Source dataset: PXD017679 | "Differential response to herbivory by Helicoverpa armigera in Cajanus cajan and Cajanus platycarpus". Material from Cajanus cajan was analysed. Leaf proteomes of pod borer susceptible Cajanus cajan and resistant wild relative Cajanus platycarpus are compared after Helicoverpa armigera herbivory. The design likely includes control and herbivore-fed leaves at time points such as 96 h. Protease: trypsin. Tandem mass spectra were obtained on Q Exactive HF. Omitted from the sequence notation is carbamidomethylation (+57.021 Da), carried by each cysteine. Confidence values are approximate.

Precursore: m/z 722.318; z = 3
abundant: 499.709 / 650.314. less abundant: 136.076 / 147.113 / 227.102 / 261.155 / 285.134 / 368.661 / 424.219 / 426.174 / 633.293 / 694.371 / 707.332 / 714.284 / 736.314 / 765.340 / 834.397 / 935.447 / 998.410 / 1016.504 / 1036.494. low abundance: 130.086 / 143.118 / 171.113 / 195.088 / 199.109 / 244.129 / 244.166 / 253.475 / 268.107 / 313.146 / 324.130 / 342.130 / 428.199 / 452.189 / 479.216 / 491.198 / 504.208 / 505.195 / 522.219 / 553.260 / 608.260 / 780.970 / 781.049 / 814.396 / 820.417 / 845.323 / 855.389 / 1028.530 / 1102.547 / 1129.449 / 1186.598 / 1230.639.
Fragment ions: [(147.113, "y(1) +K"), (261.155, "y(2) +N"), (424.219, "y(3) +Y"), (553.260, "y(4) +E"), (650.314, "y(5) +P"), (765.340, "y(6) +D"), (935.447, "y(8) +GL"), (1036.494, "y(9) +T"), (285.134, "b(2) +FH"), (479.216, "b(4) +GH"), (608.260, "b(5) +E"), (736.314, "b(6) +Q"), (368.661, "b(6)^2"), (998.410, "b(8) +FD"), (499.709, "b(8)^2"), (1129.449, "b(9) +M"), (130.086, "y(1)-NH3"), (244.129, "y(2)-NH3"), (633.293, "y(5)-NH3"), (491.198, "b(8)-NH3^2"), (143.118, "GL-CO internal"), (171.113, "GL internal"), (195.088, "HG internal"), (199.109, "PE-CO internal"), (227.102, "PE internal"), (324.130, "GHE internal"), (342.130, "DPE internal"), (452.189, "GHEQ internal"), (504.208, "PEYN internal"), (505.195, "DPEY internal"), (136.076, "immonium Y")]
Match: FHGHEQFDMTGLDPEYNK
Assignment confidence: almost certain, 99%
PTMs: none | Share of listed intensity explained: 73% | Cleavages seen: 13 of 17 | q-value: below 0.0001 | Protein match: 3'-hydroxy-N-methyl-(S)-coclaurine 4'-O-methyltransferase (KK1_031452, A0A151RWF1) | Taxon: Cajanus cajan | Observed mass: 2163.932 Da | Residues the ladder does not order: F1-H2, G3-H4, F7-D8, G11-L12